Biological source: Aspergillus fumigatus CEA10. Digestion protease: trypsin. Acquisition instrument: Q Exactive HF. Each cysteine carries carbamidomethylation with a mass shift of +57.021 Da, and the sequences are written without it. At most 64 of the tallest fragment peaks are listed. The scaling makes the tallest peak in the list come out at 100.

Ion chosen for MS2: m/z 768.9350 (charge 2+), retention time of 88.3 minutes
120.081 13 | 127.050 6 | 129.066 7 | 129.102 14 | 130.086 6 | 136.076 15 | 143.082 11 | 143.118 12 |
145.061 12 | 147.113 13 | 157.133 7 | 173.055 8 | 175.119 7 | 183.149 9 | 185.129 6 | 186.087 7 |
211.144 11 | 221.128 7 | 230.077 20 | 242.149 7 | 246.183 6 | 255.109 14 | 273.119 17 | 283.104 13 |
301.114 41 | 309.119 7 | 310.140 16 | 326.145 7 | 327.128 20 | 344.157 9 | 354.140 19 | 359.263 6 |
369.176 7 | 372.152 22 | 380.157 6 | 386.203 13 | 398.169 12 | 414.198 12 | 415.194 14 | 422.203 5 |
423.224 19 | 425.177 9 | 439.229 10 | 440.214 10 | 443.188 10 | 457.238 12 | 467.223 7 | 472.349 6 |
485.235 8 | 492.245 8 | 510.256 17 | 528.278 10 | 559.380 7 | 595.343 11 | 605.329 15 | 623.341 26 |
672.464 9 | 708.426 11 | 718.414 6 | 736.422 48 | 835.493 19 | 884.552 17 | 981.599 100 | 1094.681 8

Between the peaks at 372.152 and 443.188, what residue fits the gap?
That is a gap of 71.036, so it matches alanine (A) (residue mass 71.037).

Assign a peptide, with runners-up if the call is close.
* AAN[+0.9840]GGALPPDLSLIVK [95%]

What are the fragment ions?
y1 +K = 147.113 | y2 +V = 246.183 | y3 +I = 359.263 | y4 +L = 472.349 | y5 +S = 559.380 | y6 +L = 672.464 | y8 +PD = 884.552 | y9 +P = 981.599 | y10 +L = 1094.681 | b2 +AA = 143.082 | b5 +N[+0.9840]GG = 372.152 | b6 +A = 443.188 | y1-H2O = 129.102 | y1-NH3 = 130.086 | b5-H2O = 354.140 | b6-H2O = 425.177 | a5 = 344.157 | a6 = 415.194 | int. GGA = 186.087 | int. N[+0.9840]GG = 230.077 | int. GAL = 242.149 | int. AN[+0.9840]GG = 301.114 | int. PPD = 310.140 | int. LPPD = 423.224 | int. PPDLS = 510.256 | int. PPDLSL = 623.341

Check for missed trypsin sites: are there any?
Count: 0.

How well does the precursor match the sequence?
The m/z calculates to 768.9352, so the error is -0.3 ppm.